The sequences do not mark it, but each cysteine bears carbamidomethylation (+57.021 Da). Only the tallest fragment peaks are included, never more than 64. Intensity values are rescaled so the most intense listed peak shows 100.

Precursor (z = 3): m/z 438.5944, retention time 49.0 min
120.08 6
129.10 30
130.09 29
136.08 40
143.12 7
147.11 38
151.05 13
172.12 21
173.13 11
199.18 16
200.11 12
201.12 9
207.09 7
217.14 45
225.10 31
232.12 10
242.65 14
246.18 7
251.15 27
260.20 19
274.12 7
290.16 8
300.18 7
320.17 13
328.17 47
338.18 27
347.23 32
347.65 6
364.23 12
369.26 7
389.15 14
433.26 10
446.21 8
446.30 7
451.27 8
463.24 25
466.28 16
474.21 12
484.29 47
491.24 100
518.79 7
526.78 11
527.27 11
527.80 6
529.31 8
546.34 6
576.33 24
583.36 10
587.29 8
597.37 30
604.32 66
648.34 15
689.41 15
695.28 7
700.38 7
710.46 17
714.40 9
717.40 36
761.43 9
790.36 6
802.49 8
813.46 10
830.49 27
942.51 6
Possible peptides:
1) (+43.01)-RQYLLLHSLK	secure
Modified residues: carbamylation on the N-terminus | Formula: C60H100N18O15 | Precursor error: -0.1 ppm | Species: Homo sapiens
Ions assigned: 147.11 is y(1)+ | 260.20 is y(2)+ | 347.23 is y(3)+ | 484.29 is y(4)+ | 242.65 is y(4)++ | 597.37 is y(5)+ | 710.46 is y(6)+ | 200.11 is b(1)+ | 328.17 is b(2)+ | 491.24 is b(3)+ | 604.32 is b(4)+ | 717.40 is b(5)+ | 830.49 is b(6)+ | 527.80 is b(8)++ | 129.10 is y(1)-H2O+ | 130.09 is y(1)-NH3+ | 466.28 is y(4)-H2O+ | 474.21 is b(3)-NH3+ | 587.29 is b(4)-NH3+ | 700.38 is b(5)-NH3+ | 813.46 is b(6)-NH3+ | 518.79 is b(8)-H2O++ | 300.18 is a(2)+ | 463.24 is a(3)+ | 576.33 is a(4)+ | 689.41 is a(5)+ | 802.49 is a(6)+ | 173.13 is int(SL-CO) | 201.12 is int(SL) | 207.09 is int(HS-H2O) | 225.10 is int(HS) | 251.15 is int(LH) | 320.17 is int(LHS-H2O) | 338.18 is int(LHS) | 364.23 is int(LLH) | 451.27 is int(LLHS) | 136.08 is imm. Y

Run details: The sample under study is from Homo sapiens. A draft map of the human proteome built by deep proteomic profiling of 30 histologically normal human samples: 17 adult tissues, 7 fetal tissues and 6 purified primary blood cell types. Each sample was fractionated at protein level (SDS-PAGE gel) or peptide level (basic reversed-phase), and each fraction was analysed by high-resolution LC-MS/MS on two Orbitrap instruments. Sample details: clinical group: histologically normal; time: adult; material: CD4+ T cells; extract: basic reversed-phase peptide fractionation; method: basic reversed-phase fractionation, LTQ Orbitrap Elite; fraction: 02. Enzyme: trypsin. For these spectra the fragmentation method was HCD.